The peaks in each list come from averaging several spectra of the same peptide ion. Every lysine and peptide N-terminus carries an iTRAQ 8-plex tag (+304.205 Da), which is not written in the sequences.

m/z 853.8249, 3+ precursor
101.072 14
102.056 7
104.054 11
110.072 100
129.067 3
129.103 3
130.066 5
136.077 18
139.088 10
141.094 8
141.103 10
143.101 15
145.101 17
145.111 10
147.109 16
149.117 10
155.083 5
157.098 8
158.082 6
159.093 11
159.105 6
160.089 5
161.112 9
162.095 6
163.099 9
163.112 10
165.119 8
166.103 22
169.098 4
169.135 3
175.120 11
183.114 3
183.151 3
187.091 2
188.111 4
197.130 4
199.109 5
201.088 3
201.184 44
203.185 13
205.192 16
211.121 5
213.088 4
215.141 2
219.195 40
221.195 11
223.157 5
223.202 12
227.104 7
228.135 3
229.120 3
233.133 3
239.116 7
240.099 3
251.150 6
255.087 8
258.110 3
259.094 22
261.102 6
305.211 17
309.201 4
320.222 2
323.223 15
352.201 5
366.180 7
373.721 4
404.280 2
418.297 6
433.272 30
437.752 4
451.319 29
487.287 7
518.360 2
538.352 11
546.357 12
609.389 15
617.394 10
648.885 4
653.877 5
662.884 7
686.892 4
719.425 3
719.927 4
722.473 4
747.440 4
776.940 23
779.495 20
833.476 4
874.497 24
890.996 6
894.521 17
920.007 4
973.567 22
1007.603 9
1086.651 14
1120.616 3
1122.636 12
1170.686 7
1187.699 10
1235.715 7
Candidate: QLAEQVLTHLDLN(+0.98)GIASK
Reliability: confident, 99%
Modifications: deamidation on N13; Chemical formula: C99[13C]14H191N29[15N]2O35; Calculated monoisotopic mass: 2558.4529 Da; Share of listed intensity explained: 44%; Backbone bonds with an ion: 16 of 17; Species: Escherichia coli; Order not shown by the fragments: E4-Q5
Annotation:
110.07: Imm-H
433.27: b1
451.32: y1
874.50: b5
776.94: b11^2
973.57: b6
779.50: y5
894.52: y6
305.21: cleaved tag
609.39: y3
101.07: Imm-Q
1086.65: b7
1122.64: y8
546.36: b2
538.35: y2
617.39: b3
1187.70: b8
1007.60: y7
1235.72: y9
366.18: int(HLD)
102.06: Imm-E
662.88: b9^2
891.00: b13^2
653.88: b9-H2O^2
352.20: int(LTH)
833.48: b12^2
686.89: y10^2
722.47: y4
719.93: b10^2 13C
719.43: b10^2
518.36: a2

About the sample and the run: This one is from Escherichia coli. MS2 fragmentation method: HCD.